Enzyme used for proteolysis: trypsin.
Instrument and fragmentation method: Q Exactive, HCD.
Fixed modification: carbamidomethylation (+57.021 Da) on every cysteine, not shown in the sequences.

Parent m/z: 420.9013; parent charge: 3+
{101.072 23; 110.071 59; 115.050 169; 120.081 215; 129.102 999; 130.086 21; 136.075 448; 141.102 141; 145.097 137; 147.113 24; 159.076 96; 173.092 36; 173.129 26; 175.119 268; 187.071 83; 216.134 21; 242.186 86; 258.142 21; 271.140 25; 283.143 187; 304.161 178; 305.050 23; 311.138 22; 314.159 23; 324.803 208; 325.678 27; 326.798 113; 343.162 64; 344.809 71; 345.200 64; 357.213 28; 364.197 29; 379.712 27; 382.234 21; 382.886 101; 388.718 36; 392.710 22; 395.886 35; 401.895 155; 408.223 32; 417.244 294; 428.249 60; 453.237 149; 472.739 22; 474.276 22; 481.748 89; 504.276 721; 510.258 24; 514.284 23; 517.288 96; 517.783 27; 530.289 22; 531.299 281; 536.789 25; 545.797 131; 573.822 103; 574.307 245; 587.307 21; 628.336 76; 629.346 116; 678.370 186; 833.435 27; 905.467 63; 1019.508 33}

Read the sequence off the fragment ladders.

The precursor, m/z 420.9013 with charge state 3+, has neutral mass 1259.682 Da.

Reading from the C-terminal end, the y series starts at water plus a proton (19.018):
y1 175.119: +156.101 = R
y2 304.161: +129.042 = E
y3 417.244: +113.083 = L/I
y4 504.276: +87.032 = S
y(n) 1019.508: +515.232 = residues left unassigned
End of the y ladder to MH+: 241.18 = a gap that fits K + L/I (order open)

Starting from a proton (1.007), the b series reads from the N-terminus:
b2 242.186: +241.179 = a gap that fits K + L/I (order open)
b3 357.213: +115.027 = D
b4 428.249: +71.036 = A

Given the precursor mass, the b ion at 428.249 and the y ion at 504.276 break bonds that are 329.17 apart: residues left unassigned

Reading, N- to C-terminus: <241.179>DA<329.17>SLER (unresolved stretches are given as masses). L = Leu or Ile.

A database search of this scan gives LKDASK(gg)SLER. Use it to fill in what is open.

The gap of 241.179 is LK, calculated 241.179.
The gap of 329.17 is SK(gg), calculated 329.170.
Peptide mass: 1259.683 Da (calculated).

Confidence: 0.99
Peak assignments:
ion	m/z
y(1)	175.119
b(2)	242.186
b(5)(2+)	258.142
y(2)	304.161
b(3)	357.213
y(6)-18(2+)	408.223
y(3)	417.244
b(4)	428.249
y(4)	504.276
y(8)(2+)	510.258
int(SK(gg)SL)	530.289
y(9)(2+)	574.307
y(8)	1019.508